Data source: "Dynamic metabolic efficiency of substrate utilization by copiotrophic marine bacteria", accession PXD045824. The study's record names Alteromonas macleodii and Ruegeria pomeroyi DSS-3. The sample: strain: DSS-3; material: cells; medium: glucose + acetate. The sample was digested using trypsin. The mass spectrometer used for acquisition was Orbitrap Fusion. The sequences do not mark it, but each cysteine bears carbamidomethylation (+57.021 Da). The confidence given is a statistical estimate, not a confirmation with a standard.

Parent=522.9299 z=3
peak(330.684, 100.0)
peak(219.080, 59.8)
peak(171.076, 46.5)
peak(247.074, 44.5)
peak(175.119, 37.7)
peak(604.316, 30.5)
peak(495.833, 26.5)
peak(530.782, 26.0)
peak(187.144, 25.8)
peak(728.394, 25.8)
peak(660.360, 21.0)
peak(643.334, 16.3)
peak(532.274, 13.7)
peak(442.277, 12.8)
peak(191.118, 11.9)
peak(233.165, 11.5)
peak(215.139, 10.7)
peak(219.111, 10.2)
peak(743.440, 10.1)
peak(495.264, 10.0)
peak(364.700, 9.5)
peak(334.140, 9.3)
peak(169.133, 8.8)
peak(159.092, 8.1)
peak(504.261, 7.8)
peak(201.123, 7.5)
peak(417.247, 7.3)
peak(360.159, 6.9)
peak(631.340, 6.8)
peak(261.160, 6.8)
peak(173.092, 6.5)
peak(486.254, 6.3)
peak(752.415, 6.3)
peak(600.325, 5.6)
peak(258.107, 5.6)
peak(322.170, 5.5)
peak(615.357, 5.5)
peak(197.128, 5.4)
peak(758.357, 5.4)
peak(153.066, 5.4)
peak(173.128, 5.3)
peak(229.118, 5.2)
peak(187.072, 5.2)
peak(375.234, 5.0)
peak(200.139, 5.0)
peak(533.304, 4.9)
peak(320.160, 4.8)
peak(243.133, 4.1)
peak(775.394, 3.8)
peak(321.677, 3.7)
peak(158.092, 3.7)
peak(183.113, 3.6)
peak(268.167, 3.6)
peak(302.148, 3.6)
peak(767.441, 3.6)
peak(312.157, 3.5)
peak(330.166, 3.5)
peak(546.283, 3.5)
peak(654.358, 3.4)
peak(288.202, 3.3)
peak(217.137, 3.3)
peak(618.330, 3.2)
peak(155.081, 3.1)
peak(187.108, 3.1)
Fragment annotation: {"internal AT-H2O": 155.081, "y1-NH3": 158.092, "internal AT": 173.092, "y1": 175.119, "internal TL-CO": 187.144, "internal FA-CO": 191.118, "internal TL-H2O": 197.128, "internal LD-CO": 201.123, "internal TL": 215.139, "a2": 219.080, "internal FA": 219.111, "internal LD": 229.118, "internal LF-CO": 233.165, "b2": 247.074, "internal LF": 261.160, "internal FAT-H2O": 302.148, "internal TLD-H2O": 312.157, "internal FAT": 320.160, "y5-H2O++": 321.677, "y5-NH3++": 322.170, "internal TLD": 330.166, "y5++": 330.684, "b3": 360.159, "y8-H2O++": 486.254, "y8++": 495.264, "y9++": 530.782, "y4-NH3": 546.283, "y10++": 604.316, "y5-NH3": 643.334, "y5": 660.360, "y6-NH3": 758.357, "y6": 775.394}
Candidate: DMLFATLDPTMRR
How sure: secure
Chemical formula: C67H111N19O20S2
Precursor mass error: -1.0 ppm
Matched intensity: 64%
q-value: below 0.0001
Residues the ladder does not order: D1-M2, T6-L7, P9-R12